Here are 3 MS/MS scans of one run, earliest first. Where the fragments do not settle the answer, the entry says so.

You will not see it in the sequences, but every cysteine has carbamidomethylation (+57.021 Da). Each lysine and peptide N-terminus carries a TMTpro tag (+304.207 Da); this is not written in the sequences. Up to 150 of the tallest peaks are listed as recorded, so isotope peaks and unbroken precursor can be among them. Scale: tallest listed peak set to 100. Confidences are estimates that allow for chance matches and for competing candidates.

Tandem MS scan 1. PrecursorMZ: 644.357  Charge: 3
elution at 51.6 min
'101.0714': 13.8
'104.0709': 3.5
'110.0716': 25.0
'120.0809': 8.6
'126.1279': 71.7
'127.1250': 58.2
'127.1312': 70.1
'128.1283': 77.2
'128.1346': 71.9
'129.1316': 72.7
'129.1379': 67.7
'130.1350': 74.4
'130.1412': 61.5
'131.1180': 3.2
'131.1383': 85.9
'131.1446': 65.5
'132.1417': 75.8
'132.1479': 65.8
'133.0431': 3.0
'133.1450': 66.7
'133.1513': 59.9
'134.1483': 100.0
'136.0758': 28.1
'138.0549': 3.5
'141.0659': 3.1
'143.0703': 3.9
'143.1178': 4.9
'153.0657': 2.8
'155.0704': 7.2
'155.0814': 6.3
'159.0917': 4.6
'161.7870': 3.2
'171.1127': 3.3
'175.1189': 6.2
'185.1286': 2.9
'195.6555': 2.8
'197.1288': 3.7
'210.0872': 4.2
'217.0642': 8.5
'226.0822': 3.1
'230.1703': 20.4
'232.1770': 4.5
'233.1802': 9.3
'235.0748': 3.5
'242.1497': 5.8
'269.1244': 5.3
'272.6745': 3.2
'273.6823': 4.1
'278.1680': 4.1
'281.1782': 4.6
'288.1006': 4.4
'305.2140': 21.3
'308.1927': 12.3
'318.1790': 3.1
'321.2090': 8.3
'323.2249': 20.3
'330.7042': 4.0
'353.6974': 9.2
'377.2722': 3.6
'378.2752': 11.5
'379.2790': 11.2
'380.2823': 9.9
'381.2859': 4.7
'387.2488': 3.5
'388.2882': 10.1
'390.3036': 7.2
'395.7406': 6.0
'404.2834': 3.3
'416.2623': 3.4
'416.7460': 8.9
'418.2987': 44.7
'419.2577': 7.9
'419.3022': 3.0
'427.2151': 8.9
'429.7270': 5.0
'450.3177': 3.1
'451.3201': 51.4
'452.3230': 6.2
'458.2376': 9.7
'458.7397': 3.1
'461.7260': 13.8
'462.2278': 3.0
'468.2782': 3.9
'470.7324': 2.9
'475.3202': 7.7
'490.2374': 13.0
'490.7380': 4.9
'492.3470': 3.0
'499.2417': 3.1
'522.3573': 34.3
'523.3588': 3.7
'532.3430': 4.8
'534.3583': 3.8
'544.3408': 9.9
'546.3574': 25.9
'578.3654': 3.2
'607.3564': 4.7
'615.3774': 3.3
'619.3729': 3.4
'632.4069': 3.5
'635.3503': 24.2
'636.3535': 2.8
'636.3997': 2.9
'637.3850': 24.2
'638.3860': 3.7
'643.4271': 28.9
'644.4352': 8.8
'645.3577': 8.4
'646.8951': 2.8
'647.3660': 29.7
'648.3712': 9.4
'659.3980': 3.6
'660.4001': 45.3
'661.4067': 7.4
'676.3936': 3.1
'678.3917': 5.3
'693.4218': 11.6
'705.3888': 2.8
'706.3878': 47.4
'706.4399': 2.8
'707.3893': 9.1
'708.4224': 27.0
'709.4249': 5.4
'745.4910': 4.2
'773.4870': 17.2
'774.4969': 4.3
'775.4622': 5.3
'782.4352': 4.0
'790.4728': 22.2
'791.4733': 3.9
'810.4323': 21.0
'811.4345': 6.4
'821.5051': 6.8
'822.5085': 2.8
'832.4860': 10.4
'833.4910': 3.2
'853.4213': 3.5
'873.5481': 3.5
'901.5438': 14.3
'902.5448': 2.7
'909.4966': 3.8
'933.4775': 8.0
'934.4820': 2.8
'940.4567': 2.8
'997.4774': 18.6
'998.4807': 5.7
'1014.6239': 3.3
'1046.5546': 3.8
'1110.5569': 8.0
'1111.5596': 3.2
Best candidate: IGCAM[Oxidation]SGLIADAK
Estimated probability: 0.99
Organism: Homo sapiens | Order not fixed by the main ion series: none
Peak labels: 134.1483: reporter, 131.1383: reporter, 128.1283: reporter, 132.1417: reporter, 130.1350: reporter, 129.1316: reporter, 128.1346: reporter, 126.1279: reporter, 127.1312: reporter, 129.1379: reporter, 133.1450: reporter, 132.1479: reporter, 131.1446: reporter, 130.1412: reporter, 133.1513: reporter, 127.1250: reporter, 451.3201: y1, 706.3878: b4, 418.2987: b1, 522.3573: y2, 708.4224: y4, 635.3503: b3, 637.3850: y3, 305.2140: intact tag, 997.4774: b7, 707.3893: b4 13C, 1110.5569: b8, 933.4775: b7-CH4SO, 475.3202: b2, 390.3036: a1, 821.5051: y5, 452.3230: y1 13C, 998.4807: b7 13C, 709.4249: y4 13C, 678.3917: a4, 607.3564: a3, 523.3588: y2 13C, 638.3860: y3 13C, 853.4213: b5, 619.3729: y3-H2O, 1111.5596: b8 13C, 419.3022: b1 13C, 133.0431: imm. C(cam), 934.4820: b7-CH4SO 13C, 822.5085: y5 13C, 940.4567: b6, 636.3535: b3 13C

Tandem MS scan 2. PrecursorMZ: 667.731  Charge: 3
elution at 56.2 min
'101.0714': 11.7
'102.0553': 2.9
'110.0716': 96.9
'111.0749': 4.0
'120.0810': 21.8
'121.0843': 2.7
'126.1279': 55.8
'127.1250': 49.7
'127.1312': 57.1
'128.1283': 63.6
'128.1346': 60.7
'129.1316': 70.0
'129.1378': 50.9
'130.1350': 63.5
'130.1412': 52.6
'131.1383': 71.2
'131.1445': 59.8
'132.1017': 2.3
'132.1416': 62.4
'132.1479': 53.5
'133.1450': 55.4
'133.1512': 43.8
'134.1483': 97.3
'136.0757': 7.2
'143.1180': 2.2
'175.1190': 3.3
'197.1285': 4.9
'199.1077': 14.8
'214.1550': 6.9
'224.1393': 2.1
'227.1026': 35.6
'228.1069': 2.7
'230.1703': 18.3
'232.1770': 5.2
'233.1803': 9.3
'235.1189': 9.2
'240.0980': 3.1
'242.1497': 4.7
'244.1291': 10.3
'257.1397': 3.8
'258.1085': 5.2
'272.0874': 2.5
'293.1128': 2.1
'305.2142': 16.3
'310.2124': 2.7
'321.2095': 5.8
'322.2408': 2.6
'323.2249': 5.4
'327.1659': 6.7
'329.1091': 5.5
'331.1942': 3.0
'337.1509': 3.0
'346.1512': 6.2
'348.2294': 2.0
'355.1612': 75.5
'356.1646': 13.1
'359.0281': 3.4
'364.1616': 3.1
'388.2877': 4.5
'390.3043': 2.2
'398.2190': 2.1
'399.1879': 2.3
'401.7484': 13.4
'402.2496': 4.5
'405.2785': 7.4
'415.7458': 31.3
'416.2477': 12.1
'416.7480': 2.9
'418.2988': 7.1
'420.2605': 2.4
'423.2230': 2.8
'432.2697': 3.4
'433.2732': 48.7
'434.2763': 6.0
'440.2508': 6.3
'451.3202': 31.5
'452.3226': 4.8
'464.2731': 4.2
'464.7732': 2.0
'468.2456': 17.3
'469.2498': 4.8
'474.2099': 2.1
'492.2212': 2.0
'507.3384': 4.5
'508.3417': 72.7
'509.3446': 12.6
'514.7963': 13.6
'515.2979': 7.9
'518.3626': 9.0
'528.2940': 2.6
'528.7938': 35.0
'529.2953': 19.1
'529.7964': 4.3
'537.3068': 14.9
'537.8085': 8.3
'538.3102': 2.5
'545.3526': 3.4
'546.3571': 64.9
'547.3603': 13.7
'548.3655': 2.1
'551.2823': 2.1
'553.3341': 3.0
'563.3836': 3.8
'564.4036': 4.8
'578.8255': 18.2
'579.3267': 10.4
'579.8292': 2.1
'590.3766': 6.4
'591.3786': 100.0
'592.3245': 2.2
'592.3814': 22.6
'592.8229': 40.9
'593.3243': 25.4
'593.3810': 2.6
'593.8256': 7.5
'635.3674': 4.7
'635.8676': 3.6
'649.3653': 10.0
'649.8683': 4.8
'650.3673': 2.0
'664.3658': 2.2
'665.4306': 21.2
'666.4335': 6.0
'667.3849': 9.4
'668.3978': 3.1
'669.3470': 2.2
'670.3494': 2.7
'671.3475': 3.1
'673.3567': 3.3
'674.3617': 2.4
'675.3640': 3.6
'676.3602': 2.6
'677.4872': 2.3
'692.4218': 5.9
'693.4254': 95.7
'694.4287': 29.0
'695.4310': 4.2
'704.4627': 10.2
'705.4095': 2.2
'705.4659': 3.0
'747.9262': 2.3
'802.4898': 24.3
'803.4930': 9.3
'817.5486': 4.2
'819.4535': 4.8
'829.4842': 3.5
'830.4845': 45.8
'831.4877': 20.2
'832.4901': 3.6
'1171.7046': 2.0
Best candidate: QLFHPEQLIT[Dehydrated]GK
Estimated probability: 0.45
Alternative assignments: QIFHPEQLIT[Dehydrated]GK (confidence 0.45)
The I/L forms fit the peaks equally well.
Peak labels, taking the likeliest candidate: 591.3786: y3, 134.1483: reporter, 110.0716: imm. H, 693.4254: b3, 355.1612: int. PEQ, 508.3417: y2, 131.1383: reporter, 129.1316: reporter, 546.3571: b2, 128.1283: reporter, 130.1350: reporter, 132.1416: reporter, 128.1346: reporter, 131.1445: reporter, 127.1312: reporter, 126.1279: reporter, 133.1450: reporter, 132.1479: reporter, 130.1412: reporter, 129.1378: reporter, 127.1250: reporter, 433.2732: b1, 830.4845: b4, 133.1512: reporter, 592.8229: b7^2+, 227.1026: int. PE, 528.7938: b6^2+, 451.3202: y1, 415.7458: b4^2+, 694.4287: b3 13C, 593.3243: b7^2+ 13C, 802.4898: a4, 592.3814: y3 13C, 120.0810: imm. F, 665.4306: a3, 831.4877: b4 13C, 529.2953: b6^2+ 13C, 468.2456: int. PEQL, 305.2142: intact tag, 199.1077: int. PE-CO, 547.3603: b2 13C, 356.1646: int. PEQ 13C, 509.3446: y2 13C, 416.2477: b4^2+ 13C, 101.0714: imm. Q, 704.4627: y4, 649.3653: b8^2+, 803.4930: a4 13C, 235.1189: int. HP, 518.3626: a2, 593.8256: b7^2+ 13C2, 405.2785: a1, 214.1550: int. QL-CO, 346.1512: int. HPE-H2O, 434.2763: b1 13C, 666.4335: a3 13C, 258.1085: int. EQ, 197.1285: int. IT[Dehydrated], 469.2498: int. PEQL 13C, 649.8683: b8^2+ 13C, 452.3226: y1 13C, 242.1497: int. QL, 529.7964: b6^2+ 13C2, 464.2731: b5^2+, 817.5486: y5, 695.4310: b3 13C2, 111.0749: imm. H 13C, 832.4901: b4 13C2, 364.1616: int. HPE, 240.0980: int. EQ-H2O, 337.1509: int. PEQ-H2O, 705.4659: y4 13C, 416.7480: b4^2+ 13C2, 102.0553: imm. E, 228.1069: int. PE 13C, 121.0843: imm. F 13C, 310.2124: int. LIT[Dehydrated], 593.3810: y3 13C2, 664.3658: int. PEQLIT[Dehydrated], 548.3655: b2 13C2, 398.2190: int. LFH, 1171.7046: y8, 492.2212: int. HPEQ, 650.3673: b8^2+ 13C2, 464.7732: b5^2+ 13C

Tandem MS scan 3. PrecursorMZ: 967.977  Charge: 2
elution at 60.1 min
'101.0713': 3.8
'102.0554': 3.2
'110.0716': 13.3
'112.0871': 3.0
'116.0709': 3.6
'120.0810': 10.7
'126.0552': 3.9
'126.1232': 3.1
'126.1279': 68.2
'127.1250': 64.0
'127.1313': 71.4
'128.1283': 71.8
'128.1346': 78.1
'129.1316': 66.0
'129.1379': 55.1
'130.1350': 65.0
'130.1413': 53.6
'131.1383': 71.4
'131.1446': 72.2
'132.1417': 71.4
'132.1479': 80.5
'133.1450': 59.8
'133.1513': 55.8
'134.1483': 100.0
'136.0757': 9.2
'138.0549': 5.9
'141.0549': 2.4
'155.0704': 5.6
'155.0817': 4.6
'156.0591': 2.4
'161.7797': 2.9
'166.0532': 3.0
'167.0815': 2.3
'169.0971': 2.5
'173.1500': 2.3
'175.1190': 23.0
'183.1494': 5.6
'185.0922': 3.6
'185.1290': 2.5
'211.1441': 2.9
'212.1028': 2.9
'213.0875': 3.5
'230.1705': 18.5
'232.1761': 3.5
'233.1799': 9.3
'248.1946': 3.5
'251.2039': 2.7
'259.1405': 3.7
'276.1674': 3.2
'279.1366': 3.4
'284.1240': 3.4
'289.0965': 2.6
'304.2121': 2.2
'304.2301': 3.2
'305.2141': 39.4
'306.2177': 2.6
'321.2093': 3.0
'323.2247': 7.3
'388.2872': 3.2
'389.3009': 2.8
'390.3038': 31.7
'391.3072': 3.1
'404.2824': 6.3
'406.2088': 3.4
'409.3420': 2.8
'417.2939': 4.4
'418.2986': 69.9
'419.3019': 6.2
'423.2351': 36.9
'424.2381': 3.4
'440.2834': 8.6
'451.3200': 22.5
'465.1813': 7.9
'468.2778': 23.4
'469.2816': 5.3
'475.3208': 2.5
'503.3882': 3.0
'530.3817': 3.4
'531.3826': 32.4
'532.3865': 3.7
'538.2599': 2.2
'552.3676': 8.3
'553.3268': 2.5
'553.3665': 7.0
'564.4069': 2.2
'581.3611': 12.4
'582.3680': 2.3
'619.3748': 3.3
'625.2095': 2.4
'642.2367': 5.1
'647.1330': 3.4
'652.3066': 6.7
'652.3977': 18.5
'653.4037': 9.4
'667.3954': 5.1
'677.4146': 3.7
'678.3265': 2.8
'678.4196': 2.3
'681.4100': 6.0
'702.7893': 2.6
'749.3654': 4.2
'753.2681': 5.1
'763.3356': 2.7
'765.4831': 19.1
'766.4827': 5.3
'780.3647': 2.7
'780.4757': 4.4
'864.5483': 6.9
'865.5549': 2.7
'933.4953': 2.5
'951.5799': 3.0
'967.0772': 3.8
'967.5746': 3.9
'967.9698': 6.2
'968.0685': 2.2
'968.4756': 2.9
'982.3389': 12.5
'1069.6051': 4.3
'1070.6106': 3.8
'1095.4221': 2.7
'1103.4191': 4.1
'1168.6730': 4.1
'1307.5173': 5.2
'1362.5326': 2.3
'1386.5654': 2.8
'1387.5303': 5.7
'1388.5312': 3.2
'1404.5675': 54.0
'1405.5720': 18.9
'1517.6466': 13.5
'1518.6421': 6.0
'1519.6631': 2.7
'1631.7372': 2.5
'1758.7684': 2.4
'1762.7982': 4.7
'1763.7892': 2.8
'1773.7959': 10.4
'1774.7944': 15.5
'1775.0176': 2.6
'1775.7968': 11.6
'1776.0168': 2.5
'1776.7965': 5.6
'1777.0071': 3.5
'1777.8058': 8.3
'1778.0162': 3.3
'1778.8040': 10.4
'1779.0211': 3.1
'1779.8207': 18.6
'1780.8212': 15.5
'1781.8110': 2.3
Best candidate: IIPGFM[Dioxidation]CQGGDFTR
Estimated probability: 0.90
Order not fixed by the main ion series: G4-F5, M6-C7
Peak labels: 134.1483: reporter, 132.1479: reporter, 128.1346: reporter, 131.1446: reporter, 128.1283: reporter, 131.1383: reporter, 127.1313: reporter, 132.1417: reporter, 418.2986: b1, 126.1279: reporter, 129.1316: reporter, 130.1350: reporter, 127.1250: reporter, 133.1450: reporter, 133.1513: reporter, 129.1379: reporter, 1404.5675: y12, 130.1413: reporter, 305.2141: intact tag, 423.2351: y3, 531.3826: b2, 390.3038: a1, 175.1190: y1, 1405.5720: y12 13C, 1517.6466: y13, 120.0810: imm. F, 465.1813: int. PGFM[Dioxidation], 652.3066: y6, 419.3019: b1 13C, 967.9698: parent^2+, 1518.6421: y13 13C, 1387.5303: y12-NH3, 1307.5173: y11, 753.2681: int. PGFM[Dioxidation]CQ, 1103.4191: y9, 101.0713: imm. Q, 532.3865: b2 13C, 259.1405: y2-NH3, 424.2381: y3 13C, 406.2088: y3-NH3, 276.1674: y2, 1388.5312: y12-NH3 13C, 391.3072: a1 13C, 126.1232: reporter, 112.0871: imm. R-NH3, 503.3882: a2, 968.4756: parent^2+ 13C, 1386.5654: y12-H2O, 763.3356: y7-NH3, 780.3647: y7, 702.7893: y12^2+, 306.2177: intact tag 13C, 625.2095: int. PGFM[Dioxidation]C, 538.2599: y4

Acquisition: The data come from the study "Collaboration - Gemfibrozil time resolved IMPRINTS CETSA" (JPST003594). Sample origin: Homo sapiens. Time-resolved IMPRINTS-CETSA (thermal shift proteomics) study of PC3 prostate cancer cells treated with 1 mM gemfibrozil, to find proteins whose thermal stability changes over time after treatment. DMSO control and four treatment times (30 min, 2 h, 6 h, 12 h) in three biological replicates were TMT16-multiplexed per heating temperature and fractionated before LC-MS. Recorded for this sample: strain: PC3; fraction: 17. Cleavage enzyme: trypsin. Mass spectrometer: Q Exactive. Fragmentation method: HCD.